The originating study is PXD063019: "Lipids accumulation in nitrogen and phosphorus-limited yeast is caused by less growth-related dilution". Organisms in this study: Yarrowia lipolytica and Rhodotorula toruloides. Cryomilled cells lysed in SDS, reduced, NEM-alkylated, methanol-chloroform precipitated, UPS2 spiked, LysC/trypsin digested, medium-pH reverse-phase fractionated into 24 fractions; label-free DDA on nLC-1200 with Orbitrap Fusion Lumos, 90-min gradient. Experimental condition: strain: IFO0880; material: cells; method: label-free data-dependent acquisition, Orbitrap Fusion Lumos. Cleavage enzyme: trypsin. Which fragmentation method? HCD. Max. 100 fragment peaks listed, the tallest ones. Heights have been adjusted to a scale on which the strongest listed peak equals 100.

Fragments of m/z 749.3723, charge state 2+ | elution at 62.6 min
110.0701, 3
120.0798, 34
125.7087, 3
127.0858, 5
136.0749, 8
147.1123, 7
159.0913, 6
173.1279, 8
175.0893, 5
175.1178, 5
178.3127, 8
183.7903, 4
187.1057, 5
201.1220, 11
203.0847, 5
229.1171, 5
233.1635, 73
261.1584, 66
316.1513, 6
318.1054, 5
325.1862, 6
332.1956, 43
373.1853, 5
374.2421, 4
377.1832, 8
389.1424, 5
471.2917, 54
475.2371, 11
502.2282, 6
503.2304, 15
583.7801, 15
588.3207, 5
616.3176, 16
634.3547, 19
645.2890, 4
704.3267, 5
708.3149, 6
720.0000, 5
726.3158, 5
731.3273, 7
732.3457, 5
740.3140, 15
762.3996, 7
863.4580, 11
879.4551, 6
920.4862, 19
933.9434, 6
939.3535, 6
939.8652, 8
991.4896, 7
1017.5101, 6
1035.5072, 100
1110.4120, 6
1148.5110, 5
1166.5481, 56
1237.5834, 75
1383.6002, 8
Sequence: FLAMN[+0.9840]GTQYPNIK - 0.99
Mods: deamidation on N5; Calculated monoisotopic mass: 1496.7334 Da; Precursor mass error: -2.2 ppm; Backbone bonds with an ion: 9 of 12; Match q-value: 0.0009; Observed mass: 1496.730 Da
Ions assigned: 147.11 (y(1)), 374.24 (y(3)), 471.29 (y(4)), 634.35 (y(5)), 863.46 (y(7)), 920.49 (y(8)), 1035.51 (y(9)), 1166.55 (y(10)), 583.78 (y(10)(2+)), 1237.58 (y(11)), 261.16 (b(2)), 332.20 (b(3)), 233.16 (a(2)), 175.09 (int AM-CO), 203.08 (int AM), 325.19 (int PNI), 120.08 (imm F), 136.07 (imm Y)